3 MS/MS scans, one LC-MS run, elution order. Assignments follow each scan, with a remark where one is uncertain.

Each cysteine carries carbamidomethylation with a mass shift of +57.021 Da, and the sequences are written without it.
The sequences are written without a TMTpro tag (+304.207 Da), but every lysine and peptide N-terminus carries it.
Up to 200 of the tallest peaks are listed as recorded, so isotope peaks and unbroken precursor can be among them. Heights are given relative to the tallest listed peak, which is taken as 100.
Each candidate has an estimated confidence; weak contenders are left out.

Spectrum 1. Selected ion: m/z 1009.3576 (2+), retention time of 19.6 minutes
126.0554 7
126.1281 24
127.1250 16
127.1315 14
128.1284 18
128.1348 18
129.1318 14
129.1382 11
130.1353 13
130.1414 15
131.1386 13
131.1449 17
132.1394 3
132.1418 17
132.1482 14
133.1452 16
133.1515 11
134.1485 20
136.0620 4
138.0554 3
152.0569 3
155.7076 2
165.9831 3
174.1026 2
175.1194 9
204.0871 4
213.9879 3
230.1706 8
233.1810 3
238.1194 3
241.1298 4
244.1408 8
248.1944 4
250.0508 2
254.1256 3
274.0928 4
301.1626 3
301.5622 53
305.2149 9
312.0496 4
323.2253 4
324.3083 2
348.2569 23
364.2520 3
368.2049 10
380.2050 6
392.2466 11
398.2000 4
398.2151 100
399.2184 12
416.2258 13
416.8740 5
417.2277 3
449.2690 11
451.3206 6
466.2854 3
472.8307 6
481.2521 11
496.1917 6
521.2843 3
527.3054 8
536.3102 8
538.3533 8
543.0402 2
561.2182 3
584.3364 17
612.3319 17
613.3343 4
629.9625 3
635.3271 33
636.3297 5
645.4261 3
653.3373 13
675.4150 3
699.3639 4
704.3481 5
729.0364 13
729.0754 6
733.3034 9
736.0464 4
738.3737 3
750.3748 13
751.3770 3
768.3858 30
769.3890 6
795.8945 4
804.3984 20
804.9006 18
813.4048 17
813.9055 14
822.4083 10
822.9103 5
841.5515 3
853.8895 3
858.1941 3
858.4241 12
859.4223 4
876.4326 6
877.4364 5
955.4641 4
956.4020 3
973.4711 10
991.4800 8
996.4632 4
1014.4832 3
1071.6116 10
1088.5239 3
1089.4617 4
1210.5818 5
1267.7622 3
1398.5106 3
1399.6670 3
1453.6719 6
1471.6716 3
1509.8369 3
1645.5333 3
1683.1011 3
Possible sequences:
1. SGYSS[+79.9663]PGS[+79.9663]PGT[+79.9663]PGS[+79.9663]R, probability 95%
Modifications: phosphorylation on S5, phosphorylation on S8, phosphorylation on T11 and phosphorylation on S14
Organism: Mus musculus
Residues whose order the peaks leave open: S5-T11, P12-S14
Annotation:
175.1194	y1 +R
496.1917	y4 +PGS[+79.9663]
392.2466	b1 +S
449.2690	b2 +G
612.3319	b3 +Y
699.3639	b4 +S
244.1408	y2-H3PO4
301.1626	y3-H3PO4
398.2151	y4-H3PO4
733.3034	y7-H3PO4
768.3858	b5-H3PO4
1089.4617	b8-H3PO4
364.2520	a1
584.3364	a3
305.2149	tag ion
126.1281	reporter ion
127.1250	reporter ion
127.1315	reporter ion
128.1284	reporter ion
128.1348	reporter ion
129.1318	reporter ion
129.1382	reporter ion
130.1353	reporter ion
130.1414	reporter ion
131.1386	reporter ion
131.1449	reporter ion
132.1394	reporter ion
132.1418	reporter ion
132.1482	reporter ion
133.1452	reporter ion
133.1515	reporter ion
134.1485	reporter ion
399.2184	y4-H3PO4 isotope
613.3343	b3 isotope
769.3890	b5-H3PO4 isotope

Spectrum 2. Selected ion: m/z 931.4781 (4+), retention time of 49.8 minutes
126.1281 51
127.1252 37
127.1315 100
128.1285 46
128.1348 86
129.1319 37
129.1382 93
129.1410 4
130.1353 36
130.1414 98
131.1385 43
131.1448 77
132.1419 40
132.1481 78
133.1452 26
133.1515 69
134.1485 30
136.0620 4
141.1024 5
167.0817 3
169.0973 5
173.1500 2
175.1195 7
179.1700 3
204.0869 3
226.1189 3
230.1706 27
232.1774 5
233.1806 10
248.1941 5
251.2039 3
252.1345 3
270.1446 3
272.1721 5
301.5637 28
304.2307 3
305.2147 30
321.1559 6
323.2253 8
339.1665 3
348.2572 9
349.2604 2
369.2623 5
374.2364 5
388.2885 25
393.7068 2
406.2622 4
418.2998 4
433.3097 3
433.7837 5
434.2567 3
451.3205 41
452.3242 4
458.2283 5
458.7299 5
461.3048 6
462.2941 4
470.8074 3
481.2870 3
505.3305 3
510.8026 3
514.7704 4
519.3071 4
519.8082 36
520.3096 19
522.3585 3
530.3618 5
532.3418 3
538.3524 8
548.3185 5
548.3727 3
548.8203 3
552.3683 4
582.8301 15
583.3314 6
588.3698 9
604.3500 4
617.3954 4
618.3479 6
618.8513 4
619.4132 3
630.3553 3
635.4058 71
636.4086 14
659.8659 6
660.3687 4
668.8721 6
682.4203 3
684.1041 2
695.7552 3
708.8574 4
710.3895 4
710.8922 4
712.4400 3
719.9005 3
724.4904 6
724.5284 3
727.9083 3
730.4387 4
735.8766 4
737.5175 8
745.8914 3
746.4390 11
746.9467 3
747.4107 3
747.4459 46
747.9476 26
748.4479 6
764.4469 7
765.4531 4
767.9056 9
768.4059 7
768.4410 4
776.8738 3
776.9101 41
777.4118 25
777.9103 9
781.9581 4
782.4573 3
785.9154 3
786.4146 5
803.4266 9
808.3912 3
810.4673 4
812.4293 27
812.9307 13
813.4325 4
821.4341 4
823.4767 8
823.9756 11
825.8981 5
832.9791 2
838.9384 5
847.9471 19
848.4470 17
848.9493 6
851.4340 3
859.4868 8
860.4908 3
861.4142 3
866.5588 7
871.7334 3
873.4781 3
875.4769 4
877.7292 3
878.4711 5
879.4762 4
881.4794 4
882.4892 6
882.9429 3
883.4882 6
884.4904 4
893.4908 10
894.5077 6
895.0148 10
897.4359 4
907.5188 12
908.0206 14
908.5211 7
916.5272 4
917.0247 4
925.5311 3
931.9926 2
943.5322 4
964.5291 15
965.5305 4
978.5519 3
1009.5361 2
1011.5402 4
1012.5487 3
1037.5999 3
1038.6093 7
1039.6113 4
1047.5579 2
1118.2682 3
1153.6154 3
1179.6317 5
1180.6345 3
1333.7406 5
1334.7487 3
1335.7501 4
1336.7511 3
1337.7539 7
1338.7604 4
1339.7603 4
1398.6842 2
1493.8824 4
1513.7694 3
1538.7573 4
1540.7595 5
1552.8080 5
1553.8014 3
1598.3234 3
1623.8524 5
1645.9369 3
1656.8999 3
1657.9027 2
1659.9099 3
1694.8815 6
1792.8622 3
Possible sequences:
1. KEGDGS[+79.9663]ATTDAAPATS[+79.9663]PKAEEPSK picked at isotope +1, probability 95%
Modifications: phosphorylation on S6 and phosphorylation on S16
Organism: Mus musculus
Residues whose order the peaks leave open: S6-D10, P13-S16, P17-K18
Annotation:
451.3205	y1 +K
538.3524	y2 +S
635.4058	y3 +P
764.4469	y4 +E
893.4908	y5 +E
964.5291	y6 +A
1493.8824	y8 +PK
747.4459	y8++
737.5175	b1 +K
369.2623	b1++
866.5588	b2 +E
433.7837	b2++
462.2941	b3++ +G
1038.6093	b4 +D
519.8082	b4++
548.3185	b5++ +G
825.8981	b10++
861.4142	b11++ +A
1792.8622	b12 +A
433.3097	y1-H2O
617.3954	y3-H2O
746.4390	y4-H2O
875.4769	y5-H2O
781.9581	y9-H3PO4++
916.5272	y12-H3PO4++
510.8026	b4-H2O++
582.8301	b6-H3PO4++
618.3479	b7-H3PO4++
668.8721	b8-H3PO4++
708.8574	b8-H2O++
1552.8080	b10-H3PO4
776.9101	b10-H3PO4++
1623.8524	b11-H3PO4
812.4293	b11-H3PO4++
1694.8815	b12-H3PO4
847.9471	b12-H3PO4++
141.1024	AP-CO internal
169.0973	AP internal
252.1345	PAT-H2O internal
270.1446	PAT internal
530.3618	PK internal
730.4387	PKAE internal
859.4868	PKAEE internal
305.2147	tag ion
126.1281	reporter ion
127.1252	reporter ion
127.1315	reporter ion
128.1285	reporter ion
128.1348	reporter ion
129.1319	reporter ion
129.1382	reporter ion
129.1410	reporter ion
130.1353	reporter ion
130.1414	reporter ion
131.1385	reporter ion
131.1448	reporter ion
132.1419	reporter ion
132.1481	reporter ion
133.1452	reporter ion
133.1515	reporter ion
134.1485	reporter ion
452.3242	y1 isotope
520.3096	b4++ isotope
548.8203	b5++ isotope
583.3314	b6-H3PO4++ isotope
618.8513	b7-H3PO4++ isotope
636.4086	y3 isotope
747.9476	y8++ isotope
748.4479	y8++ 2nd isotope
765.4531	y4 isotope
777.4118	b10-H3PO4++ isotope
777.9103	b10-H3PO4++ 2nd isotope
782.4573	y9-H3PO4++ isotope
812.9307	b11-H3PO4++ isotope
813.4325	b11-H3PO4++ 2nd isotope
848.4470	b12-H3PO4++ isotope
848.9493	b12-H3PO4++ 2nd isotope
860.4908	PKAEE internal isotope
917.0247	y12-H3PO4++ isotope
965.5305	y6 isotope
1039.6113	b4 isotope
1553.8014	b10-H3PO4 isotope

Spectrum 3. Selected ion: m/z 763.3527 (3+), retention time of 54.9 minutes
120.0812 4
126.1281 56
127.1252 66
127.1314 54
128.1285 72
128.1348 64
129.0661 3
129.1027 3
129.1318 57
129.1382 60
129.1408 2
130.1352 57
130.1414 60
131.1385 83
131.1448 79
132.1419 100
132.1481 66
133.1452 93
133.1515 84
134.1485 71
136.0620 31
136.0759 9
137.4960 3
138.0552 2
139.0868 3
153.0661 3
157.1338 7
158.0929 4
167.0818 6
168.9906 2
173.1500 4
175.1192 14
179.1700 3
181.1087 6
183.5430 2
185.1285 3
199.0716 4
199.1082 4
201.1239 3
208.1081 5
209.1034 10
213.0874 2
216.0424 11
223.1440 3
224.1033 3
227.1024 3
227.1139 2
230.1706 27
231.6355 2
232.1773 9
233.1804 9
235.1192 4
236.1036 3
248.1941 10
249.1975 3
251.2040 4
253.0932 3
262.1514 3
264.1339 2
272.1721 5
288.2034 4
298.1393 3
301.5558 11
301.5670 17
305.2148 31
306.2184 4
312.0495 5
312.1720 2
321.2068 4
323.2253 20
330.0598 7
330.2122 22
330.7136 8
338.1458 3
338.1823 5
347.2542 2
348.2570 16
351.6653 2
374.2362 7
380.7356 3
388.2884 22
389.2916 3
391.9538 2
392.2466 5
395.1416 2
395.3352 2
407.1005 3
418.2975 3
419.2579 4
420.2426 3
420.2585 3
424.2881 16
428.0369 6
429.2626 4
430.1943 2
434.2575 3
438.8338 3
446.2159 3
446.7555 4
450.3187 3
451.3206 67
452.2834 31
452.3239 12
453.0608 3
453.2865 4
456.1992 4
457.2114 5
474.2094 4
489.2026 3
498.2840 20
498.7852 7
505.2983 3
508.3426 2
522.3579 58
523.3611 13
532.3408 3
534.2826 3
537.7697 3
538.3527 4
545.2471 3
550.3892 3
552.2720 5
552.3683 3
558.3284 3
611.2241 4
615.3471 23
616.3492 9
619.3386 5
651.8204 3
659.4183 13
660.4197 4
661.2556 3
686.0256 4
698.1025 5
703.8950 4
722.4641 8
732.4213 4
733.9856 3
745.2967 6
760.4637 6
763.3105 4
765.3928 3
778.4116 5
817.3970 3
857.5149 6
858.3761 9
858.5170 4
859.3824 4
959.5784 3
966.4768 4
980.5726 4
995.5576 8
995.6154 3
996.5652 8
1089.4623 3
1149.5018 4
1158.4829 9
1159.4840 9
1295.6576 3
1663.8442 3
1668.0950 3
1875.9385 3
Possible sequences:
1. FYY[+79.9663]SSGSSS[+79.9663]PTHAK picked at isotope +1, probability 45%
2. FYY[+79.9663]SSGS[+79.9663]SSPTHAK picked at isotope +1, probability 15%
3. FYY[+79.9663]SSGSS[+79.9663]SPTHAK picked at isotope +1, probability 10%
4. FYYS[+79.9663]SGS[+79.9663]SSPTHAK picked at isotope +1, probability 5%
5. none of these, probability 25%
Annotation for the leading candidate:
451.3206	y1 +K
522.3579	y2 +A
659.4183	y3 +H
330.2122	y3++
760.4637	y4 +T
380.7356	y4++
857.5149	y5 +P
429.2626	y5++
452.2834	b1 +F
615.3471	b2 +Y
858.3761	b3 +Y[+79.9663]
1089.4623	b6 +SSG
1158.4829	b7-H2O
424.2881	a1
120.0812	imm F
136.0759	imm Y
216.0424	imm Y(ph)
305.2148	tag ion
126.1281	reporter ion
127.1252	reporter ion
127.1314	reporter ion
128.1285	reporter ion
128.1348	reporter ion
129.1318	reporter ion
129.1382	reporter ion
129.1408	reporter ion
130.1352	reporter ion
130.1414	reporter ion
131.1385	reporter ion
131.1448	reporter ion
132.1419	reporter ion
132.1481	reporter ion
133.1452	reporter ion
133.1515	reporter ion
134.1485	reporter ion
306.2184	tag ion isotope
330.7136	y3++ isotope
452.3239	y1 isotope
453.2865	b1 isotope
523.3611	y2 isotope
616.3492	b2 isotope
660.4197	y3 isotope
858.5170	y5 isotope
859.3824	b3 isotope
1159.4840	b7-H2O isotope

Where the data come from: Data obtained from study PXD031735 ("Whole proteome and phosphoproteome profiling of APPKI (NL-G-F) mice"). Source organism: Mus musculus. Brain proteome and phosphoproteome of APP knock-in (NL-G-F) mice were profiled with TMT labelling and compared with wild type controls to understand molecular changes in amyloid pathology. Recorded for this sample: material: brain. Peptides were produced with trypsin as the protease. Data were collected with HCD fragmentation on Q Exactive HF.